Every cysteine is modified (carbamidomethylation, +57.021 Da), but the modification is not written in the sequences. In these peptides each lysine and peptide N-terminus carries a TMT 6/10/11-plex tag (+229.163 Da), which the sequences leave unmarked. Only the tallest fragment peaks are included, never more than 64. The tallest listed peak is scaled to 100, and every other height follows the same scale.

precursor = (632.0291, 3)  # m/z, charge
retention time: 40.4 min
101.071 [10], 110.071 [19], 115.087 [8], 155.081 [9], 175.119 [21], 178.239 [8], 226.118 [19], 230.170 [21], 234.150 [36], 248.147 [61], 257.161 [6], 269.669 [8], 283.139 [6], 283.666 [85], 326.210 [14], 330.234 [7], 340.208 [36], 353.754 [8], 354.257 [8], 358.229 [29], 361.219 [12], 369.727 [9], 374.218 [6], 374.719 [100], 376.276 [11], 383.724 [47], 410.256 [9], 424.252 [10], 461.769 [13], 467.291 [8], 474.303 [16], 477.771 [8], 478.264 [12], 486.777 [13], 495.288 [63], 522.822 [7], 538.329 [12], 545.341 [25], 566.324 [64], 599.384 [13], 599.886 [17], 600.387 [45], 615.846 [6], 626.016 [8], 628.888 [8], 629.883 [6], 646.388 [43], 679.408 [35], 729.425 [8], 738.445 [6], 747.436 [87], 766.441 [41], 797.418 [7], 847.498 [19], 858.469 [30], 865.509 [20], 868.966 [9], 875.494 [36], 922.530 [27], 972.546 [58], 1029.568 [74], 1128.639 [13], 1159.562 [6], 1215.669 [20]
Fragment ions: y1 at 175.119, y3 at 361.219, y4 at 474.303, y5 at 545.341, y6 at 646.388, y7 at 747.436, y7^2 at 374.218, y8 at 875.494, y9 at 972.546, y9^2 at 486.777, y10 at 1029.568, y11 at 1128.639, y12 at 1215.669, b1 at 358.229, b2 at 495.288, b2^2 at 248.147, b3 at 566.324, b3^2 at 283.666, b4 at 679.408, b4^2 at 340.208, b5 at 766.441, b5^2 at 383.724, b6 at 865.509, b7 at 922.530, b7^2 at 461.769, y2-NH3 at 257.161, y7-H2O at 729.425, y8-NH3 at 858.469, y9-H2O^2 at 477.771, b2-NH3 at 478.264, b5-H2O^2 at 374.719, b6-H2O at 847.498, b6-H2O^2 at 424.252, b10-H2O^2 at 615.846, a1 at 330.234, a2 at 467.291, a3 at 538.329, a5 at 738.445, int(GP) at 155.081, int(PQ) at 226.118, int(GPQ) at 283.139, imm Q at 101.071, imm H at 110.071, whole tag at 230.170
Peptide matches: {"QHALSVGPQTTALSVR": 0.99}
Monoisotopic mass: 1893.0635 Da; Precursor mass error: +1.0 ppm; Explained intensity: 84%; Backbone bonds with an ion: 14 of 15; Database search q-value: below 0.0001; Organism: Felis catus; Stretches of unproven order: S14-V15

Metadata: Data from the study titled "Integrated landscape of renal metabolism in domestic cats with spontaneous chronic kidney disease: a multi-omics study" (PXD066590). The specimen is from Felis catus. Experimental condition: material: kidney medulla. Cleavage enzyme: trypsin. The spectra were recorded on Orbitrap Fusion Lumos.